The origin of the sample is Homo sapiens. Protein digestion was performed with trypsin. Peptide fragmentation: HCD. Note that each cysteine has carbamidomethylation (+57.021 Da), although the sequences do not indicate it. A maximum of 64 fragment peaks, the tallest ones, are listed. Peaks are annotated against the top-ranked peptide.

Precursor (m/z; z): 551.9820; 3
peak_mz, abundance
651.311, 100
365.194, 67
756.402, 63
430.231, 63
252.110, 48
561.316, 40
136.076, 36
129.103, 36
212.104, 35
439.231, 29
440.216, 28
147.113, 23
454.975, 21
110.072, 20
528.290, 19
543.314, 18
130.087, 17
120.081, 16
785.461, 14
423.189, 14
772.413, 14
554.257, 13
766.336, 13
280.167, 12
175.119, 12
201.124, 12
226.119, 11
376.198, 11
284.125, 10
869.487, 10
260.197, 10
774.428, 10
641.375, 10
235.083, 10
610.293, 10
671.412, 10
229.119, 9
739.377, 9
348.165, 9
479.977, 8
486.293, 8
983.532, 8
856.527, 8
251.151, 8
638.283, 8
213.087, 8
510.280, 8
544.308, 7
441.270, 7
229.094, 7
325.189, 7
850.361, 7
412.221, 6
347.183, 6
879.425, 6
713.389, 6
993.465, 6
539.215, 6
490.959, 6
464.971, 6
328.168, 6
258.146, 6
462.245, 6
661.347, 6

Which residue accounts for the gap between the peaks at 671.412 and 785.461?
They sit 114.049 apart, and that matches asparagine (N) (residue mass 114.043).

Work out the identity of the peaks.
147.113  y1+
430.231  y4+
543.314  y5+
671.412  y6+
785.461  y7+
528.290  b4+
641.375  b5+
756.402  b6+
869.487  b7+
983.532  b8+
129.103  y1-H2O+
130.087  y1-NH3+
258.146  y2-H2O+
412.221  y4-H2O+
510.280  b4-H2O+
739.377  b6-NH3+
284.125  internal PGE

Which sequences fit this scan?
(carb)-RQLSLDINKLPGEK (near certain, 99%)
Probably co-isolated: NHLPVPNLDPDTYR, 3+, precursor 550.95. Ions: y1+ 175.119, b2+ 252.110, b3+ 365.194, y3+ 439.231, b4+ 462.245, y4+ 554.257, b5+ 561.316, y5+ 651.311, y6+ 766.336, b7+ 772.413, y7+ 879.425, y8+ 993.465